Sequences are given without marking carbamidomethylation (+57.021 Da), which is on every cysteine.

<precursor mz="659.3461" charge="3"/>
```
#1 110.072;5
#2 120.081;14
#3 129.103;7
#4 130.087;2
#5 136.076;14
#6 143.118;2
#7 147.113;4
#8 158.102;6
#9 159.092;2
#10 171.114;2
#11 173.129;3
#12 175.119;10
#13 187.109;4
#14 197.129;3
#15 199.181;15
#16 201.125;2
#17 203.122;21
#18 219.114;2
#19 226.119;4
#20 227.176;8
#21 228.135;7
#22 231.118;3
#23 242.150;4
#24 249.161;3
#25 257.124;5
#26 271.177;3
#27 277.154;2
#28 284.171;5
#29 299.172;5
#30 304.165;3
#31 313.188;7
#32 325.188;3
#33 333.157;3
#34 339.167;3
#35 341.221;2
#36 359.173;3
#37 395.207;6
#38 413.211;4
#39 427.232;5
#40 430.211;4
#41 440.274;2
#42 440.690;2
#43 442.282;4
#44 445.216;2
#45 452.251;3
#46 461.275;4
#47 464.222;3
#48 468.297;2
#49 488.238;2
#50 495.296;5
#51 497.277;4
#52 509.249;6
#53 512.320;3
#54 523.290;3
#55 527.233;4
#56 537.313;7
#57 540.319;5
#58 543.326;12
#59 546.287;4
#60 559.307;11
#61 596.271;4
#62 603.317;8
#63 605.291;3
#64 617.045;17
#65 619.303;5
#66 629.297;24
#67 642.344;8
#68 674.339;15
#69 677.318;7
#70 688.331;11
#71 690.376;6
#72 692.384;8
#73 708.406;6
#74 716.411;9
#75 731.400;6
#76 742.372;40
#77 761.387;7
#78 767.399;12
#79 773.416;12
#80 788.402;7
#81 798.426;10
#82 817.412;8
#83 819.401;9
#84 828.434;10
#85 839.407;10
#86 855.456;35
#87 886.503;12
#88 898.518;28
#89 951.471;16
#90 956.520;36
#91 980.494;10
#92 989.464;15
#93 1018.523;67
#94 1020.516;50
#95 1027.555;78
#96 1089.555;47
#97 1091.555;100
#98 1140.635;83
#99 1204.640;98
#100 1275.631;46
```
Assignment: LLFANAADAAYLLSEEHK
Estimated probability: 99%
Mods: none; Chemical formula: C90H138N22O28; Monoisotopic mass: 1975.0051 Da; Mass error: +5.8 ppm; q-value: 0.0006; Observed mass: 1975.016 Da; Order taken from the database: F3-A7, D8-A9, S14-E15
Matched peaks: 147.113 [y1 +K] | 284.171 [y2 +H] | 413.211 [y3 +E] | 629.297 [y5 +SE] | 742.372 [y6 +L] | 855.456 [y7 +L] | 1018.523 [y8 +Y] | 1089.555 [y9 +A] | 1275.631 [y11 +DA] | 227.176 [b2 +LL] | 129.103 [y1-H2O] | 130.087 [y1-NH3] | 395.207 [y3-H2O] | 798.426 [b8-H2O] | 199.181 [a2] | 257.124 [internal ANA] | 333.157 [internal FAN] | 461.275 [internal AYLL] | 110.072 [imm. H] | 120.081 [imm. F] | 136.076 [imm. Y]

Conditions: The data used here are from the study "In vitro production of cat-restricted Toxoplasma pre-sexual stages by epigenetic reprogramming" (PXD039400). The study covers Homo sapiens and Toxoplasma gondii RH. Conditions of this sample: strain: RH AP2XII-1 mAID / AP2XI-2 mAID; material: infected human foreskin fibroblast cells; genotype: AP2XII-1 and AP2XI-2 conditional double knockdown (auxin-inducible degron); treatment: indole-3-acetic acid (AP2 depletion); time: 48 h; medium: DMEM with 10% fetal bovine serum. The proteins were cleaved with trypsin. Analysis was carried out on Q Exactive HF.